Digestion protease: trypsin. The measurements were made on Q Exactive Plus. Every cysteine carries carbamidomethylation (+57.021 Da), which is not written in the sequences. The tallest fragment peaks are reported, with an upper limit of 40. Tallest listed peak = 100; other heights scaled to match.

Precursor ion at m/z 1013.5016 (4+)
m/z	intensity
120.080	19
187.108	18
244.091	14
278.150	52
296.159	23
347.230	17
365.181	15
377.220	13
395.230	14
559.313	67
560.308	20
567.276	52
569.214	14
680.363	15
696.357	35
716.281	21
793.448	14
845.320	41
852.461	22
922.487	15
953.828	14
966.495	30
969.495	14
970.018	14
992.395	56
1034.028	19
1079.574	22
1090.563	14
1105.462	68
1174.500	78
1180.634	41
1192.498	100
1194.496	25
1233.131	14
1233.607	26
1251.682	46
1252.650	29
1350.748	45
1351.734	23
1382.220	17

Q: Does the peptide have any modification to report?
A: None to report.

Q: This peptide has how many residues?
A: Residues: 38.

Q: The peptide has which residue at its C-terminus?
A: K = lysine.

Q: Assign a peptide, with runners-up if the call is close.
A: DVGCHFEFISPPTVGDLLESSADQVVATLNGVHPDSIK
Probability: 0.99

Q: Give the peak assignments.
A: 347.230 y3; 559.313 y5; 696.357 y6; 852.461 y8; 966.495 y9; 1079.574 y10; 1180.634 y11; 1251.682 y12; 1350.748 y13; 969.495 y19++; 1034.028 y20++; 1090.563 y21++; 1233.131 y24++; 953.828 y28+++; 569.214 b5; 716.281 b6; 845.320 b7; 992.395 b8; 1105.462 b9; 1192.498 b10; 1174.500 b10-H2O; 187.108 a2; 244.091 internal DQ; 278.150 internal PPT-H2O; 296.159 internal PPT; 395.230 internal ISPP; 567.276 internal PPTVGD; 120.080 immonium F

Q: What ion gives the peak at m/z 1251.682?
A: That peak, m/z 1251.682, is y12: the last 12 residues (ATLNGVHPDSIK), charge 1+.